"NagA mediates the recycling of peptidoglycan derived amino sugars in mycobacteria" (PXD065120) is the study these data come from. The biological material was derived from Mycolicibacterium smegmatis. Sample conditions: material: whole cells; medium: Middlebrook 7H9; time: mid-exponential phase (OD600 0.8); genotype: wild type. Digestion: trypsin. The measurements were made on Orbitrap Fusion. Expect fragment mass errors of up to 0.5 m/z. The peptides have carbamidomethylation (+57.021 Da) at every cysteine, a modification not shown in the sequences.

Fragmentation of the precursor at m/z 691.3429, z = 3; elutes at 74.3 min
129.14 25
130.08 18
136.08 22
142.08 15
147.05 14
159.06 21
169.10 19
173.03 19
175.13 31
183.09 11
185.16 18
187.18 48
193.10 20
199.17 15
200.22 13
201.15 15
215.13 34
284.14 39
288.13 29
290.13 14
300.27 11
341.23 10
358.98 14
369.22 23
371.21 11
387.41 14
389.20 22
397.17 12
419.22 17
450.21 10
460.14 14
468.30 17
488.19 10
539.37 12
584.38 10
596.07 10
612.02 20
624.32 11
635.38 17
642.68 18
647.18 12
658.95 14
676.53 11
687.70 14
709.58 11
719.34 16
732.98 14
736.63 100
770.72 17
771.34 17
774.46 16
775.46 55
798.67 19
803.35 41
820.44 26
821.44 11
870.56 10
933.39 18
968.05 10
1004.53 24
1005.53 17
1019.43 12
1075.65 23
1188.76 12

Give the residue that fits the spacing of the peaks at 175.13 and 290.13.
Observed difference: 115.00. Matching residue: aspartate (D). Residue mass: 115.03.

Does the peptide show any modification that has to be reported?
No reportable modification.

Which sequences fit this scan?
{"LTGDDVPADLAALTGKDEDR": "secure"}

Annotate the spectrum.
736.63	y14^2
187.18	a2
803.35	y7-NH3
215.13	b2
175.13	y1
820.44	y7
1004.53	y9
369.22	b4-H2O
1075.65	y10
933.39	y8
1005.53	y9 13C
419.22	y3
719.34	y6
290.13	y2
397.17	y11^3
1188.76	y11
821.44	y7 13C